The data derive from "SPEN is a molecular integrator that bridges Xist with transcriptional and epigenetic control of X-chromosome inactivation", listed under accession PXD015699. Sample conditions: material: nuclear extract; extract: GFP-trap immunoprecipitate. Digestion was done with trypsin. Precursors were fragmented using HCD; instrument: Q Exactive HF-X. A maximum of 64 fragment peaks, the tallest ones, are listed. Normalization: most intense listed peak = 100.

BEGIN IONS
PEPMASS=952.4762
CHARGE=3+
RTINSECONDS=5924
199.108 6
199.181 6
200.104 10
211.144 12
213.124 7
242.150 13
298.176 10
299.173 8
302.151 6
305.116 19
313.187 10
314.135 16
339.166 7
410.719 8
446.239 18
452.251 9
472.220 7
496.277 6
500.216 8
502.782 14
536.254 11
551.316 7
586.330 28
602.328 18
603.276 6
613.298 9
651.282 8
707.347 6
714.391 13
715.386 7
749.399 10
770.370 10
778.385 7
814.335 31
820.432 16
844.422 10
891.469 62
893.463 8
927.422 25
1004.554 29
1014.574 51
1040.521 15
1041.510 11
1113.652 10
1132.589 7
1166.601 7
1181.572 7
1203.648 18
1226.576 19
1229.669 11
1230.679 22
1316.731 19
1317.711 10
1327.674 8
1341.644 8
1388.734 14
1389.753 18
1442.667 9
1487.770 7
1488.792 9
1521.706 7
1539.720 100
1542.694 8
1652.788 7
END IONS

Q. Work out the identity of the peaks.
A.
y4 536.254
y5 +D 651.282
y6 +Y 814.335
y7 +I 927.422
y8 +L 1040.521
y9 +W 1226.576
y11 +TD 1442.667
y12 +P 1539.720
y12^2+ 770.370
y13 +L 1652.788
b2 +IP 211.144
b8 749.399
b9 +A 820.432
b10 +A 891.469
b11 +I 1004.554
b12 +Q 1132.589
b13 +A 1203.648
b14 +L 1316.731
y12-H2O 1521.706
internal PT 199.108
internal QA 200.104
internal IQ 242.150
internal AIQ 313.187
internal PTD 314.135
internal PTDW 500.216
internal PTDWL 613.298

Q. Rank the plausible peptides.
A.
* IPPANGQAAAIQALPTDWLIYDEMTR 90%